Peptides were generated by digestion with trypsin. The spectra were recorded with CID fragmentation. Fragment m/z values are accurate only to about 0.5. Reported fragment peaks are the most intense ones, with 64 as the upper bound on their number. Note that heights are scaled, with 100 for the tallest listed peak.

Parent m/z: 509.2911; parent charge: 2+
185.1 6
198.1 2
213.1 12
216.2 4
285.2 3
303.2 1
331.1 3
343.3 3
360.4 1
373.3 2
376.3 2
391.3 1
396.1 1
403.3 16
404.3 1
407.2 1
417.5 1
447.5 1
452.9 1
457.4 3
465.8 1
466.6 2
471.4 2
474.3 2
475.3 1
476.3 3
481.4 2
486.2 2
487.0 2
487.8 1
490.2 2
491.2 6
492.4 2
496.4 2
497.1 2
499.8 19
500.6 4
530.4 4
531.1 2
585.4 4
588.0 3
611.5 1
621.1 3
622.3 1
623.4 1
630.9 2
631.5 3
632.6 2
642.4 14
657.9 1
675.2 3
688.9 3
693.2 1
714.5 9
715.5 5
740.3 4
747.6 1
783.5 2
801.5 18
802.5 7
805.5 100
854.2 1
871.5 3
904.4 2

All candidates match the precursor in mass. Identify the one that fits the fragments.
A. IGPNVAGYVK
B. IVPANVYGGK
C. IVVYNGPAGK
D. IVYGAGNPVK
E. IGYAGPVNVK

D, which is IVYGAGNPVK.

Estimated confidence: very high
Fragment assignments: 213.1 (b2); 343.3 (y3); 376.3 (b3); 403.3 (y8^2); 457.4 (y4); 476.3 (a5); 499.8 (prec-18^2); 585.4 (y6); 642.4 (y7); 675.2 (b7); 805.5 (y8); 871.5 (b9)